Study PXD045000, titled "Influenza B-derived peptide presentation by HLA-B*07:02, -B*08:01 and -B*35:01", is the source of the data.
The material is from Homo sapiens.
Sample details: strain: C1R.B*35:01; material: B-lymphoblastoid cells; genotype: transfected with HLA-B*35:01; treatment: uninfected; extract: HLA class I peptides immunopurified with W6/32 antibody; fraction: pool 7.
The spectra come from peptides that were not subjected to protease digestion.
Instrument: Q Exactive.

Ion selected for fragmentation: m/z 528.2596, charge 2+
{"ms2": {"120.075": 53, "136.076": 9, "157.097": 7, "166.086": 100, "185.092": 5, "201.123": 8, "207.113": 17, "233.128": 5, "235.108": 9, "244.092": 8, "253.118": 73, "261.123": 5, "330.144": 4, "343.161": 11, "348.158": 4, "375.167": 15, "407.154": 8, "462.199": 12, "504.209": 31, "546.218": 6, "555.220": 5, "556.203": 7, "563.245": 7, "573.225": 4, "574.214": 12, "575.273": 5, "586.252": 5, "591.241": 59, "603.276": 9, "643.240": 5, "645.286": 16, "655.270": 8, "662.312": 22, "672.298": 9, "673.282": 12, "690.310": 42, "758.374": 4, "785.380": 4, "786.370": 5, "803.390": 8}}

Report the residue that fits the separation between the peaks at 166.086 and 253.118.
It works out to 87.032, which fits serine (S) (residue mass 87.032).

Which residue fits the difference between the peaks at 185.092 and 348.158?
The spacing of 163.066 matches tyrosine (Y), whose residue mass is 163.063.

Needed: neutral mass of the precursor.
First m/z − 1.00728, then × 2: 1054.505 Da.

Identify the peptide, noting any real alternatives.
SPYNEVLSF
Confidence in the match: confident

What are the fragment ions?
136.08 = immonium Y | 157.10 = a2 | 166.09 = y1 | 185.09 = b2 | 201.12 = int LS | 233.13 = int PY-CO | 235.11 = y2-H2O | 244.09 = int NE | 253.12 = y2 | 261.12 = int PY | 330.14 = b3-H2O | 343.16 = int NEV | 348.16 = b3 | 375.17 = int PYN | 407.15 = int YNE | 462.20 = b4 | 504.21 = int PYNE | 563.25 = a5 | 573.23 = b5-H2O | 574.21 = b5-NH3 | 591.24 = b5 | 603.28 = int PYNEV | 662.31 = a6 | 672.30 = b6-H2O | 673.28 = b6-NH3 | 690.31 = b6 | 785.38 = b7-H2O | 786.37 = b7-NH3 | 803.39 = b7

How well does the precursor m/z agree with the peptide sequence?
With a calculated m/z of 528.2558, the error comes to +7.1 ppm.